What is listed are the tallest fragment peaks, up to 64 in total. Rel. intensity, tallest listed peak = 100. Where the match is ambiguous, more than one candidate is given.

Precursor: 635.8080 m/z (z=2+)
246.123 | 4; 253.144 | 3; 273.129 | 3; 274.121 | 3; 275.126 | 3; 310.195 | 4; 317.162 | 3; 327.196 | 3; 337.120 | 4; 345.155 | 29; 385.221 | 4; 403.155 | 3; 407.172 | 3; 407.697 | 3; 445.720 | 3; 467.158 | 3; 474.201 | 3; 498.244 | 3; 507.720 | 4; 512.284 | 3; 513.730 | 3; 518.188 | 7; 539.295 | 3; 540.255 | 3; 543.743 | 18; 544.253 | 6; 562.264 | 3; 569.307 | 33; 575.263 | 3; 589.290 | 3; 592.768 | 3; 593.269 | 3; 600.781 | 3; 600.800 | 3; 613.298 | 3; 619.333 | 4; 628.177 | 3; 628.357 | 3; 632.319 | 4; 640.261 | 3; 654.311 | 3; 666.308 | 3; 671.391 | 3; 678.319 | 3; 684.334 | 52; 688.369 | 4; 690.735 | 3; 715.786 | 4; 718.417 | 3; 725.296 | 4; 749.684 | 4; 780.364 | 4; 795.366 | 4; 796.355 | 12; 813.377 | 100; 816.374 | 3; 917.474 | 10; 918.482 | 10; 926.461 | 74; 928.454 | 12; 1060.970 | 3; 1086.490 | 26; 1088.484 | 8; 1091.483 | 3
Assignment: ALC[+57.0215]IEDGSIHR
Probability: 99%
Lower-ranked matches: none close
PTMs: carbamidomethylation on C3
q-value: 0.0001
Measured neutral mass: 1269.601 Da
Residues whose order the peaks leave open: A1-L2, S8-R11
Fragment ions: 317.162 is a3, 345.155 is b3, 512.284 is y4, 518.188 is int. C[+57.0215]IED, 543.743 is y9^2+, 569.307 is y5, 684.334 is y6, 795.366 is y7-H2O, 796.355 is y7-NH3, 813.377 is y7, 926.461 is y8, 1086.490 is y9

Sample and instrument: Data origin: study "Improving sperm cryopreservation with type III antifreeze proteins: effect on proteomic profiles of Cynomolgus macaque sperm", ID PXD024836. Recorded for this sample: organism: Macaca fascicularis; material: sperm. The protein sample was treated with trypsin for digestion. Note that the instrument was timsTOF Pro.